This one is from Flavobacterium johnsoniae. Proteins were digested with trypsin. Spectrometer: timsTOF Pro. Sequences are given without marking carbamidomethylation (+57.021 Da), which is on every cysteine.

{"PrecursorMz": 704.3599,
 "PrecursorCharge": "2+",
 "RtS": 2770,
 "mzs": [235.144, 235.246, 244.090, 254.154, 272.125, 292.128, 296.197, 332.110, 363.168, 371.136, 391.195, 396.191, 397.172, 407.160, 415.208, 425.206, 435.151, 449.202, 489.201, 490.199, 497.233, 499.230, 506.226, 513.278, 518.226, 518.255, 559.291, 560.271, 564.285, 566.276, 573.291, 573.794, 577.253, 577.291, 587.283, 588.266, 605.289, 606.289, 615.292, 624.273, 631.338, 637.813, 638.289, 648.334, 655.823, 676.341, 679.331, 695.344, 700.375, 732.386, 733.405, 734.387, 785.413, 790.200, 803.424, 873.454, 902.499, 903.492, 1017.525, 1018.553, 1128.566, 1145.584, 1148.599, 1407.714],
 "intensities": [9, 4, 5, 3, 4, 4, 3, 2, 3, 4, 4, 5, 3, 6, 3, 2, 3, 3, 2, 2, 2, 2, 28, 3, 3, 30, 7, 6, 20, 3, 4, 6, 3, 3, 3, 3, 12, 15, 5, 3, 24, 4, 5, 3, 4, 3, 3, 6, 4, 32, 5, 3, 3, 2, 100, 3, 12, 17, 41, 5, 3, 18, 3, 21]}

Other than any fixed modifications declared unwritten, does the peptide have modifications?
Modifications to report: none.

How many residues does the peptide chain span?
The peptide is 12 residues long.

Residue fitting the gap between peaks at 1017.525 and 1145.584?
The residue matching the gap of 128.059 is glutamine (Q), residue mass 128.059.

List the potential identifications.
VYQDVATIDVER
Estimated confidence: near certain

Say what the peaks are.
{"y4+": 518.255, "y5+": 631.338, "y6+": 732.386, "y7+": 803.424, "y8+": 902.499, "y9+": 1017.525, "y10+": 1145.584, "y10++": 573.291, "b3+": 391.195, "b4+": 506.226, "b5+": 605.289, "b6+": 676.341, "y7-H2O+": 785.413, "y10-NH3+": 1128.566, "y10-H2O++": 564.285, "b4-NH3+": 489.201, "b5-H2O+": 587.283, "b5-NH3+": 588.266, "a2+": 235.144, "a6+": 648.334, "precursor-H2O++": 695.344, "precursor+": 1407.714, "int QD": 244.090, "int YQ": 292.128}